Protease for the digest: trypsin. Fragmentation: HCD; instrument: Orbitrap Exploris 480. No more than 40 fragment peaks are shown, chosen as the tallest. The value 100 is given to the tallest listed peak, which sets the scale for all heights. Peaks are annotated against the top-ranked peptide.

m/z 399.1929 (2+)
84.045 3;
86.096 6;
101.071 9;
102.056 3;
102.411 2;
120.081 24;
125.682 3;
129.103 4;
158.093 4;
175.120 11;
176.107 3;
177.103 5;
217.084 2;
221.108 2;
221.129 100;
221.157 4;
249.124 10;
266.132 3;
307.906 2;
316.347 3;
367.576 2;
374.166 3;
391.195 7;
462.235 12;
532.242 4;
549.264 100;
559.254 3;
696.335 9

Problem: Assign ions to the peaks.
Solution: [(221.129, "a2"), (549.264, "y5"), (120.081, "imm(F)"), (462.235, "y4"), (175.120, "y1"), (249.124, "b2"), (696.335, "y6"), (391.195, "y3"), (532.242, "y5-NH3"), (158.093, "y1-NH3"), (102.056, "imm(E)"), (266.132, "y5-H2O(2+)"), (84.045, "imm(E-H2O)"), (374.166, "y3-NH3"), (217.084, "internal-SE")]

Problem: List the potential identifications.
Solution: TFSASER
Confidence in the match: confident
Competing matches: none close

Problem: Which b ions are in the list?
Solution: b2.

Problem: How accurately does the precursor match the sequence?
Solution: The computed m/z is 399.1930; the error is therefore -0.4 ppm.